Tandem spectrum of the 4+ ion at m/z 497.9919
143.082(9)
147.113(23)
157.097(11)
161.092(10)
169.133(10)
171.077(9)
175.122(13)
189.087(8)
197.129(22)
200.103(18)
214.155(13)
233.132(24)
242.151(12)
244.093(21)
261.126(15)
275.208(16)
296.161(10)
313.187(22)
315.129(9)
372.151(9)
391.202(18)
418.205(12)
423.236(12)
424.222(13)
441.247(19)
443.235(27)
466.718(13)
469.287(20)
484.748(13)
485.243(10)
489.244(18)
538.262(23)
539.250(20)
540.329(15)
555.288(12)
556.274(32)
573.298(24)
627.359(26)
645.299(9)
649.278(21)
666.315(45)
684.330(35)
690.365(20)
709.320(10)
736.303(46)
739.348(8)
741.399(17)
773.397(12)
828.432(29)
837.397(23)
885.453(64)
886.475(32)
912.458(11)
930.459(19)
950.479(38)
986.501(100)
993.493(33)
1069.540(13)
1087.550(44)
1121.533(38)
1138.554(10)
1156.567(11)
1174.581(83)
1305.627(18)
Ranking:
1. QLAQDQMSTTGSNSAGHKK, probability 0.99
Modifications: none
Chemical formula: C79H133N27O31S
Calculated monoisotopic mass: 1987.9382 Da
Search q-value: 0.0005
From protein: Clustered mitochondria protein 1 (CLU1, Q03690)
Residues: 1211-1229
Protein's organism: Saccharomyces cerevisiae
Neutral mass: 1987.938 Da
Residues the ladder does not order: Q1-L2, G16-H17
Ions assigned: 147.113 = y1, 161.092 = internal-ST-CO, 171.077 = internal-ST-H2O, 189.087 = internal-ST, 200.103 = internal-AQ, 214.155 = a2, 242.151 = b2, 244.093 = internal-QD, 275.208 = y2, 296.161 = b3-NH3, 313.187 = b3, 315.129 = internal-AQD, 372.151 = internal-QDQ, 423.236 = b4-H2O, 424.222 = b4-NH3, 441.247 = b4, 443.235 = y9^2, 469.287 = y4, 484.748 = y10-H2O^2, 485.243 = y10-NH3^2, 538.262 = b5-H2O, 539.250 = b5-NH3, 540.329 = y5, 556.274 = b5, 627.359 = y6, 666.315 = b6-H2O, 684.330 = b6, 741.399 = y7, 828.432 = y8, 885.453 = y9, 986.501 = y10, 1069.540 = y11-H2O, 1087.550 = y11, 1156.567 = y12-H2O, 1174.581 = y12, 1305.627 = y13

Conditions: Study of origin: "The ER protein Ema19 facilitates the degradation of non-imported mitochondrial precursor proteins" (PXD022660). The study covers Chlamydomonas reinhardtii and Saccharomyces cerevisiae. Recorded for this sample: material: cell lysate; medium: full medium with 2% glucose; extract: GFP-Trap co-immunoprecipitation, on-bead tryptic digest. Digested with trypsin. What were the spectra measured on? Q Exactive HF. The peak lists were processed by MaxQuant, which moves fragments of known charge to their 1+ m/z.